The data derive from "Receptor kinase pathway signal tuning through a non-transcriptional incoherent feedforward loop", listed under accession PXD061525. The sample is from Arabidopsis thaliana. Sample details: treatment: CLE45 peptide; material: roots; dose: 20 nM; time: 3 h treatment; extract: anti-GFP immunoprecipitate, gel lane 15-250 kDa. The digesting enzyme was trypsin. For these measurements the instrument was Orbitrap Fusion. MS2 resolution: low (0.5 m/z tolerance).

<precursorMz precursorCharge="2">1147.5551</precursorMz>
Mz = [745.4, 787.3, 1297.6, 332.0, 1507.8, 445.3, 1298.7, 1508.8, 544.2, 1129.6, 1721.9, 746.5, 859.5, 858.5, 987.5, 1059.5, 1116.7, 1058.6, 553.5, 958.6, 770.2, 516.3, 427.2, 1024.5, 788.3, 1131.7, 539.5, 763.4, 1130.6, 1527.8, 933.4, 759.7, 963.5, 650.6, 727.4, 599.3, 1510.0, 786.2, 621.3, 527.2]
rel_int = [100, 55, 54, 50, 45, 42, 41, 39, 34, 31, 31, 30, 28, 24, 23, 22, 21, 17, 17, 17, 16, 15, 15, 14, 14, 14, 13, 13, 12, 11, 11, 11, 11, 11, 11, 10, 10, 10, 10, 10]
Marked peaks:
745.4  y7
858.5  y8 +L
987.5  y9 +E
1058.6  y10 +A
1129.6  y11 +A
1297.6  y13 +PA
1507.8  y15 +PL
445.3  b4
544.2  b5 +V
787.3  b7 +NE
727.4  y7-H2O
427.2  b4-H2O
527.2  b5-NH3
770.2  b7-NH3
516.3  a5
746.5  y7 M+1
788.3  b7 M+1
1130.6  y11 M+1
1298.7  y13 M+1
1508.8  y15 M+1
Call: (ac)-ATDDVNEPLPAAAELPATEAEK
Confidence: 90%
Theoretical neutral mass: 2293.0962 Da | Precursor error: -0.2 ppm | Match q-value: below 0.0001 | Protein: Eukaryotic translation initiation factor isoform 4E (EIF(ISO)4E, O04663) | Species: Arabidopsis thaliana | Precursor neutral mass: 2293.096 Da | Residues the ladder does not order: A1-D4, N6-E7, P8-L9, P10-A11, P16-K22